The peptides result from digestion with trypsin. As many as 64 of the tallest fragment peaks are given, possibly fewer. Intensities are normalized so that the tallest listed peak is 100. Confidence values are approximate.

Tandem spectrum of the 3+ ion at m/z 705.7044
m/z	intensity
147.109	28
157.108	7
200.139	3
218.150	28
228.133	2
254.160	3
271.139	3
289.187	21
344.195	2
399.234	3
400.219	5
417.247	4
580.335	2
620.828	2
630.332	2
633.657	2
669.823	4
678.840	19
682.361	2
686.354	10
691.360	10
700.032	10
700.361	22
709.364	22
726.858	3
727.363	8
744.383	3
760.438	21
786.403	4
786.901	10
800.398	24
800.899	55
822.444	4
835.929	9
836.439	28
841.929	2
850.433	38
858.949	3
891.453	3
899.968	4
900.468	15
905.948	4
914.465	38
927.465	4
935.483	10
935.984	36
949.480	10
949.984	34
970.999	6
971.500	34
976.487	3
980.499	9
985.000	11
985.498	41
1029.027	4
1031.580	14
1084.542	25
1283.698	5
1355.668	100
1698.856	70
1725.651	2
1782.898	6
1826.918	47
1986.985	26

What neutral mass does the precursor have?
The value is 2114.091 Da, the product of (m/z − 1.00728) and 3.

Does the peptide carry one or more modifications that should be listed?
No modifications to list.

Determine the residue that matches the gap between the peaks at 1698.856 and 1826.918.
Gap 128.062: glutamine (Q), residue mass 128.059.

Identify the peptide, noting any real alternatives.
RPTPQELFDRDPFVQAAK - 0.99

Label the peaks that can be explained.
200.139 (y2-H2O) | 218.150 (y2) | 228.133 (int(VQ)) | 254.160 (b2) | 271.139 (int(QAA)) | 289.187 (y3) | 344.195 (int(PFV)) | 399.234 (y4-H2O) | 400.219 (y4-NH3) | 417.247 (y4) | 620.828 (b10++) | 669.823 (b11-NH3++) | 700.032 (parent-NH3+++) | 700.361 (parent-NH3+++ M+1) | 709.364 (b6) | 726.858 (b12++) | 760.438 (y7) | 800.398 (b13++) | 822.444 (b7) | 949.480 (b16++) | 970.999 (y17-H2O++) | 976.487 (b17-NH3++) | 985.000 (b17++) | 1084.542 (b9) | 1355.668 (b11) | 1698.856 (b14) | 1826.918 (b15)

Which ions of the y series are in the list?
y2, y3, y4 and y7.

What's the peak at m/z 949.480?
Peak m/z 949.480 -> b16++: the first 16 residues (RPTPQELFDRDPFVQA), charge 2+.

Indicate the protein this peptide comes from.
MEK2 (mek2, A0A8S8ZHY0), residues 313 to 330.